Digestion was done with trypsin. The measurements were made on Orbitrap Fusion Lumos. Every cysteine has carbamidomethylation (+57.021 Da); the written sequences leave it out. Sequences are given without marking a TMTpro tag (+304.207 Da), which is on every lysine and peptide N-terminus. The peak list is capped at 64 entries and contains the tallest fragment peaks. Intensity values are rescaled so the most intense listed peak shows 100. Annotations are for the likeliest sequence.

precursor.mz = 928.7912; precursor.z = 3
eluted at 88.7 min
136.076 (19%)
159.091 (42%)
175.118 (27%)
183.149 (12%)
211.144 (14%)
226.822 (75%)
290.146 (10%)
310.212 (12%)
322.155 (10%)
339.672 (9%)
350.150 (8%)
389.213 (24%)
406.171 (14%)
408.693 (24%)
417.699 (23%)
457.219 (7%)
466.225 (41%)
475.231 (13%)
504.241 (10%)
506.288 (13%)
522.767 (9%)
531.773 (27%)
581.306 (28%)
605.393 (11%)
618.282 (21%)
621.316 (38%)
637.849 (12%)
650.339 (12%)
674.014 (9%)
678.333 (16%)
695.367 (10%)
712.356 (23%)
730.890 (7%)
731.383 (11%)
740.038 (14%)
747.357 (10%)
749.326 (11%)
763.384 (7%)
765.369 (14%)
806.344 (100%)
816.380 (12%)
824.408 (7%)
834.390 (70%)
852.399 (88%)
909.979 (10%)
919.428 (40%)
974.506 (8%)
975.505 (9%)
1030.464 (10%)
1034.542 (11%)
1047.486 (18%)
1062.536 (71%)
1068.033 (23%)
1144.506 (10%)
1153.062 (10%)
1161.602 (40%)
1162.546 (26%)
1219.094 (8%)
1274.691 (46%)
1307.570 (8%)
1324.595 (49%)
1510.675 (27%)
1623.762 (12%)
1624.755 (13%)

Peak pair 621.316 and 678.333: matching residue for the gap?
The spacing comes out at 57.017. That corresponds to glycine (G), residue mass 57.021.

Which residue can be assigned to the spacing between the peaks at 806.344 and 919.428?
Spacing 113.084 -> leucine or isoleucine (L/I), residue mass 113.084.

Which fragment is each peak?
175.118 -> y1, 290.146 -> y2, 389.213 -> y3, 504.241 -> y4, 618.282 -> y5, 749.326 -> y6, 806.344 -> y7, 919.428 -> y8, 1047.486 -> y9, 1324.595 -> y11, 1510.675 -> y12, 1623.762 -> y13, 506.288 -> b2, 621.316 -> b3, 678.333 -> b4, 765.369 -> b5, 852.399 -> b6, 1062.536 -> b8, 1161.602 -> b9, 1274.691 -> b10, 1030.464 -> y9-17, 1144.506 -> y10-17, 1307.570 -> y11-17, 747.357 -> b5-18, 834.390 -> b6-18, 650.339 -> a4, 824.408 -> a6, 1034.542 -> a8, 183.149 -> int(PL-28), 211.144 -> int(PL), 310.212 -> int(PLV), 322.155 -> int(WY-28), 350.150 -> int(WY), 406.171 -> int(YNQ), 136.076 -> imm(Y), 159.091 -> imm(W), 1624.755 -> y13+i

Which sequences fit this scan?
#1 SNN(deam)GSSPLVLWYNQLGMNDVDR (98%)

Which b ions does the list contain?
b2, b3, b4, b5, b6, b8, b9 and b10.

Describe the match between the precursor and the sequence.
The error is +0.3 ppm, given a calculated m/z of 928.7909.

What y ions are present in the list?
y1, y2, y3, y4, y5, y6, y7, y8, y9, y11, y12 and y13.

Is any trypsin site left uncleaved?
None were missed.